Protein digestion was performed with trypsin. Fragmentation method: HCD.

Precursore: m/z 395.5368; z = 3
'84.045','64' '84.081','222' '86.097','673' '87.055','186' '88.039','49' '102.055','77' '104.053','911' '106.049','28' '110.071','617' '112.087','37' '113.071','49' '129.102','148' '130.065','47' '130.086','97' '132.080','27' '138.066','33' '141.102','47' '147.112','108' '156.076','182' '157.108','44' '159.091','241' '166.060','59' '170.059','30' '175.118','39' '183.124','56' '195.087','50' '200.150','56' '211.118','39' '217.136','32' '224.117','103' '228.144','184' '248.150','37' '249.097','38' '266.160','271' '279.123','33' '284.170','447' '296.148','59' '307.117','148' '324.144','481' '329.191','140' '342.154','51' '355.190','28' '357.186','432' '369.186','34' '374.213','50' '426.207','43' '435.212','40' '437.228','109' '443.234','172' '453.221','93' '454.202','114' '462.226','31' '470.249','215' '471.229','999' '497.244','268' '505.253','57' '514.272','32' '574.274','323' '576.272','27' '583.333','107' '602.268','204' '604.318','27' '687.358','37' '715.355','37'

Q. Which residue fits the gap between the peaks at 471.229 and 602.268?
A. Difference 131.039, in line with methionine (M) (residue mass 131.040).

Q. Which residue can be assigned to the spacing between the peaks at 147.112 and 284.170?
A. Peak-to-peak difference 137.058; matches histidine (H), residue mass 137.059.

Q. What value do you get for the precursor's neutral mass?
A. 1183.589 Da, from (m/z − 1.00728) × 3.

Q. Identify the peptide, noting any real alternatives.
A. {"RAENMLWHK": "99%"}

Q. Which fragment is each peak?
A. 147.112 is y1+ | 284.170 is y2+ | 470.249 is y3+ | 583.333 is y4+ | 228.144 is b2+ | 357.186 is b3+ | 471.229 is b4+ | 602.268 is b5+ | 715.355 is b6+ | 129.102 is y1-H2O+ | 130.086 is y1-NH3+ | 266.160 is y2-H2O+ | 211.118 is b2-NH3+ | 453.221 is b4-H2O+ | 454.202 is b4-NH3+ | 200.150 is a2+ | 329.191 is a3+ | 443.234 is a4+ | 574.274 is a5+ | 687.358 is a6+ | 296.148 is int. WH-CO | 324.144 is int. WH | 437.228 is int. LWH | 84.045 is Imm-E-H2O | 84.081 is Imm-K-NH3 | 86.097 is Imm-L/I | 87.055 is Imm-N | 102.055 is Imm-E | 104.053 is Imm-M | 110.071 is Imm-H | 112.087 is Imm-R-NH3 | 159.091 is Imm-W

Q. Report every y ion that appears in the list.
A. y1, y2, y3 and y4.

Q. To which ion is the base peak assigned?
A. Peak at m/z 471.229, assigned b4+: the first 4 residues (RAEN), charge 1+.